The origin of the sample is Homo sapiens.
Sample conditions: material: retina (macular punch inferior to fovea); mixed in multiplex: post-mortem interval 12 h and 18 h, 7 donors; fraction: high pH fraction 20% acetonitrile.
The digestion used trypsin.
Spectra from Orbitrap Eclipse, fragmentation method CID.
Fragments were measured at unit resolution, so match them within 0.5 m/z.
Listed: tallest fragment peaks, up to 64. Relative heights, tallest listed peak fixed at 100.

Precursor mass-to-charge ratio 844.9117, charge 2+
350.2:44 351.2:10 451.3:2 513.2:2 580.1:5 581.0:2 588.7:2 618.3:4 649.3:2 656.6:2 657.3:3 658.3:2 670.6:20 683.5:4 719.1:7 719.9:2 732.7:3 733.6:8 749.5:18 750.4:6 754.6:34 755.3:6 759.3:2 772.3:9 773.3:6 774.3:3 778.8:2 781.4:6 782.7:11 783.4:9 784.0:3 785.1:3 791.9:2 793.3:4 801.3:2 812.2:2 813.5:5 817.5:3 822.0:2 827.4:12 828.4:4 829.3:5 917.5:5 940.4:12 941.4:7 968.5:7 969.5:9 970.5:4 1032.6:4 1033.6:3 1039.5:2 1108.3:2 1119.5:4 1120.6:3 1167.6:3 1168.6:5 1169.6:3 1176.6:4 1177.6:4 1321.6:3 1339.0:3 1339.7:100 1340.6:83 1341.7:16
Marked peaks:
| m/z | ion |
|---|---|
| 350.2 | y3 +PAY |
| 513.2 | y4 +Y |
| 657.3 | y6 +SG |
| 772.3 | y7 +D |
| 940.4 | y9 +PA |
| 749.5 | b4 |
| 917.5 | b6 +PA |
| 1032.6 | b7 +D |
| 1119.5 | b8 +S |
| 1176.6 | b9 +G |
| 1339.7 | b10 +Y |
| 1321.6 | b10-H2O |
| 351.2 | y3 iso1 |
| 750.4 | b4 iso1 |
| 941.4 | y9 iso1 |
| 1120.6 | b8 iso1 |
| 1340.6 | b10 iso1 |
Top hit: [TMTpro]-LAEMPADSGYPAY
Confidence: 0.99
Monoisotopic mass: 1687.8088 Da
Mass error: +0.0 ppm
Backbone bonds with an ion: 6 of 12
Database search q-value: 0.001
Source protein: V-type proton ATPase catalytic subunit A (ATP6V1A, P38606)
Position in protein: 365-377
Protein's organism: Homo sapiens